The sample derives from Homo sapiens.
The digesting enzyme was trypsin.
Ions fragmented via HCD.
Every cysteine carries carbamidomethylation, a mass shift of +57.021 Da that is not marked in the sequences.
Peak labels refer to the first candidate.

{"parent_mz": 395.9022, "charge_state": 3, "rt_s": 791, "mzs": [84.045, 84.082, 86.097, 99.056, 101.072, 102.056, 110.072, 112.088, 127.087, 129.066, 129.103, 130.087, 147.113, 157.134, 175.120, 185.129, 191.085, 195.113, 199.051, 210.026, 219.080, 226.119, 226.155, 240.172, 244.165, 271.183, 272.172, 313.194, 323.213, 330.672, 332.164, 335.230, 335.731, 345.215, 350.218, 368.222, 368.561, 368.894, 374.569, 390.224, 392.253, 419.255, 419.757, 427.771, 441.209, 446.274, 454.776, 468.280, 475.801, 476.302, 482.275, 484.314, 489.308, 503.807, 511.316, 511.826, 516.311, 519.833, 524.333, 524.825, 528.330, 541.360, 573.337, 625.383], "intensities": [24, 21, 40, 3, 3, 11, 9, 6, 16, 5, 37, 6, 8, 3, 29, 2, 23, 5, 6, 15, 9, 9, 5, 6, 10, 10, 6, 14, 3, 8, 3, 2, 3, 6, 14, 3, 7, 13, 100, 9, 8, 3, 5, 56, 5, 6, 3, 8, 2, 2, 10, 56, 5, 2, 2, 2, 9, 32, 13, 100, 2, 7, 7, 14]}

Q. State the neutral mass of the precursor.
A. 1184.685 Da = 3 × (m/z − 1.00728).

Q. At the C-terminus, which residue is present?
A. Arginine (R)

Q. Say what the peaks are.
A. 175.12 y1 +R; 541.36 y4 +PLR; 271.18 y4^2+; 335.23 y5^2+ +K; 392.25 y6^2+ +N; 427.77 y7^2+ +A; 484.31 y8^2+ +L; 323.21 y8^3+; 519.83 y9^2+ +A; 219.08 b2 +M[Oxidation]A; 332.16 b3 +L; 524.33 y4-17; 419.26 y7-17^2+; 475.80 y8-17^2+; 511.32 y9-17^2+; 191.09 a2; 374.57 precursor-64^3+; 390.22 precursor-17^3+; 84.08 immonium K-17; 86.10 immonium L/I; 112.09 immonium R-17; 476.30 y8-17^2+ isotope

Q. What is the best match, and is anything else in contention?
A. M[Oxidation]ALANKPLRR (0.99)